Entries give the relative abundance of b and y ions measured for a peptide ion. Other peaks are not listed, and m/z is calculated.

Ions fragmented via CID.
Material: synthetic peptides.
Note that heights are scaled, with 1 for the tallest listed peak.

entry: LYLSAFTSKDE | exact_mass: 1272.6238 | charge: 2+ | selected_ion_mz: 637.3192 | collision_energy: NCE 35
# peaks
263.087, 0.210 [y2]
277.155, 0.470 [b2]
290.135, 0.120 [y5(2+)]
363.669, 0.030 [y6(2+)]
390.239, 0.240 [b3]
391.182, 0.220 [y3]
399.187, 0.040 [y7(2+)]
442.703, 0.080 [y8(2+)]
477.271, 0.160 [b4]
478.214, 0.290 [y4]
499.245, 0.220 [y9(2+)]
506.279, 0.420 [b9(2+)]
548.308, 0.330 [b5]
563.793, 0.870 [b10(2+)]
579.262, 0.680 [y5]
580.777, 0.270 [y10(2+)]
695.376, 0.250 [b6]
726.330, 0.790 [y6]
796.424, 0.200 [b7]
797.368, 0.410 [y7]
883.456, 0.250 [b8]
884.400, 1.000 [y8]
997.484, 0.910 [y9]
1011.551, 0.570 [b9]
1126.578, 0.460 [b10]
1160.547, 0.100 [y10]
//

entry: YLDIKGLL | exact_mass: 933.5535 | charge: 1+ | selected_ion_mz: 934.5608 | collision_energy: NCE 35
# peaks
277.155, 0.020 [b2]
392.182, 0.340 [b3]
430.302, 0.140 [y4]
505.266, 0.180 [b4]
543.386, 0.140 [y5]
633.361, 0.100 [b5]
658.413, 0.060 [y6]
690.382, 0.200 [b6]
803.466, 1.000 [b7]
//

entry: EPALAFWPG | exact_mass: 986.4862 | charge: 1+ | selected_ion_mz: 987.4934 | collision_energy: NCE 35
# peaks
482.261, 0.020 [b5]
629.329, 0.090 [b6]
815.409, 1.000 [b7]
912.461, 0.020 [b8]
//

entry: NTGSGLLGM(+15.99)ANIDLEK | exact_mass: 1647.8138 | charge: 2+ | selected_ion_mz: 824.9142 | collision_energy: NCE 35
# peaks
276.155, 0.040 [y2]
360.151, 0.030 [b4]
389.239, 0.060 [y3]
417.173, 0.020 [b5]
503.747, 0.030 [y9(2+)]
504.266, 0.260 [y4]
530.257, 0.070 [b6]
560.289, 0.030 [y10(2+)]
616.831, 0.030 [y11(2+)]
617.350, 0.110 [y5]
643.341, 0.120 [b7]
645.342, 0.030 [y12(2+)]
688.858, 0.100 [y13(2+)]
700.362, 0.030 [b8]
717.369, 0.270 [y14(2+)]
731.393, 0.190 [y6]
767.893, 0.100 [y15(2+)]
802.430, 0.330 [y7]
847.398, 0.040 [b9]
918.435, 0.040 [b10]
949.466, 0.140 [y8]
1006.487, 1.000 [y9]
1032.478, 0.050 [b11]
1119.571, 0.400 [y10]
1145.562, 0.160 [b12]
1232.656, 0.090 [y11]
1260.589, 0.090 [b13]
1289.677, 0.100 [y12]
1373.673, 0.060 [b14]
1376.709, 0.030 [y13]
1433.730, 0.040 [y14]
1502.716, 0.090 [b15]
//

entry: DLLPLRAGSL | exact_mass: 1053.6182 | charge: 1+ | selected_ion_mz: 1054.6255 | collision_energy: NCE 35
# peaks
708.440, 0.050 [b6]
713.430, 0.060 [y7]
826.515, 0.130 [y8]
923.531, 0.050 [b9]
939.599, 1.000 [y9]
//

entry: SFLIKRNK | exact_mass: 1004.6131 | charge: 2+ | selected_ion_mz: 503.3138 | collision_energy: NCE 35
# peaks
147.113, 0.060 [y1]
235.108, 0.420 [b2]
261.156, 0.100 [y2]
273.180, 0.020 [y4(2+)]
329.722, 0.110 [y5(2+)]
348.192, 0.520 [b3]
373.240, 0.070 [b6(2+)]
386.264, 0.450 [y6(2+)]
417.257, 1.000 [y3]
430.261, 0.110 [b7(2+)]
459.798, 0.100 [y7(2+)]
461.276, 0.140 [b4]
545.352, 0.450 [y4]
589.371, 0.030 [b5]
658.436, 0.370 [y5]
745.472, 0.190 [b6]
771.520, 0.190 [y6]
859.515, 0.220 [b7]
//

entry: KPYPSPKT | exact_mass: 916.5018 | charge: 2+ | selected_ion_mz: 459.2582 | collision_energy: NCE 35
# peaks
216.626, 0.021 [y4(2+)]
226.155, 1.000 [b2]
248.160, 0.041 [y2]
287.155, 0.031 [b5(2+)]
345.213, 0.113 [y3]
346.684, 0.258 [y6(2+)]
389.218, 0.320 [b3]
395.211, 0.227 [y7(2+)]
399.729, 0.577 [b7(2+)]
432.245, 0.134 [y4]
486.271, 0.052 [b4]
529.298, 0.093 [y5]
573.303, 1.000 [b5]
670.356, 0.299 [b6]
692.361, 0.217 [y6]
789.414, 0.443 [y7]
798.451, 0.516 [b7]
//

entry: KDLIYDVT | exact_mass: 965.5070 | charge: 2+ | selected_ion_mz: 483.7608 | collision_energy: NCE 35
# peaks
219.134, 0.050 [y2]
334.161, 0.090 [y3]
357.213, 0.040 [b3]
374.697, 0.040 [b6(2+)]
424.232, 0.470 [b7(2+)]
470.297, 0.360 [b4]
497.224, 0.210 [y4]
610.308, 0.040 [y5]
633.361, 0.290 [b5]
748.388, 0.260 [b6]
847.456, 1.000 [b7]
//